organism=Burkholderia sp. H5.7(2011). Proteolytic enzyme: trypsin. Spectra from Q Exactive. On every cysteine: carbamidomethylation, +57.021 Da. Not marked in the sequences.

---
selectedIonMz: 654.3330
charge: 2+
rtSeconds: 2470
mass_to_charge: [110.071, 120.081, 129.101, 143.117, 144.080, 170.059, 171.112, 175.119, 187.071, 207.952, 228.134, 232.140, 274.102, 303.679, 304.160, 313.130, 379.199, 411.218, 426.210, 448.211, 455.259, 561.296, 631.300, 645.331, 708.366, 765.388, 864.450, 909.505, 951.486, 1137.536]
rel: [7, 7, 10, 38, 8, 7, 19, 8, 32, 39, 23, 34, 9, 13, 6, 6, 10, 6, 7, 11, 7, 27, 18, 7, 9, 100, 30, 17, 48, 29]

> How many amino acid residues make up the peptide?
The peptide is 13 residues long.

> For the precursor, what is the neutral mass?
1306.651 Da, which is the difference m/z − 1.00728 multiplied by 2.

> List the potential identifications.
GLGESVGFITDGR [almost certain]

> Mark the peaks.
120.081: immonium F, 143.117: a2, 171.112: b2, 175.119: y1, 187.071: internal GE, 228.134: b3, 232.140: y2, 274.102: internal GES, 448.211: y4, 561.296: y5, 645.331: p-H2O^2, 708.366: y6, 765.388: y7, 864.450: y8, 951.486: y9, 1137.536: y11

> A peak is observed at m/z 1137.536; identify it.
The peak at m/z 1137.536 is the ion y11, which here means the last 11 residues (GESVGFITDGR), charge 1+.

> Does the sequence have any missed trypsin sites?
Missed sites: 0.

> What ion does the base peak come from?
m/z 765.388 is labelled y7, which refers to the last 7 residues (GFITDGR), charge 1+.